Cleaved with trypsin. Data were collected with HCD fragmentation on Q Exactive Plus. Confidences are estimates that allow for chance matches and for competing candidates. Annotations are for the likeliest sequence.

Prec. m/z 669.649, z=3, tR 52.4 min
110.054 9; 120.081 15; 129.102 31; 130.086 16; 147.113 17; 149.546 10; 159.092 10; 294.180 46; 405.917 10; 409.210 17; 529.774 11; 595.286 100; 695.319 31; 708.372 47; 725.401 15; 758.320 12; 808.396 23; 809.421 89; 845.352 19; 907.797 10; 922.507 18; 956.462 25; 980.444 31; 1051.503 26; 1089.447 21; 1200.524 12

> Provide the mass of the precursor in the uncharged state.
First m/z − 1.00728, then × 3: 2005.925 Da.

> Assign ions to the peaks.
147.113 (y1), 294.180 (y2), 409.210 (y3), 595.286 (y4), 708.372 (y5), 809.421 (y6), 956.462 (y7), 695.319 (b6), 808.396 (b7), 980.444 (b9), 1051.503 (b10), 129.102 (y1-H2O), 130.086 (y1-NH3), 120.081 (imm(F)), 159.092 (imm(W))

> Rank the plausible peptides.
KFC[+57.0215]TTGIDGAM[+15.9949]TIWDFK (confidence 99%)

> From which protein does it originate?
Actin-related protein 2/3 complex subunit 1A (ARPC1A, Q92747), residues 342 to 358.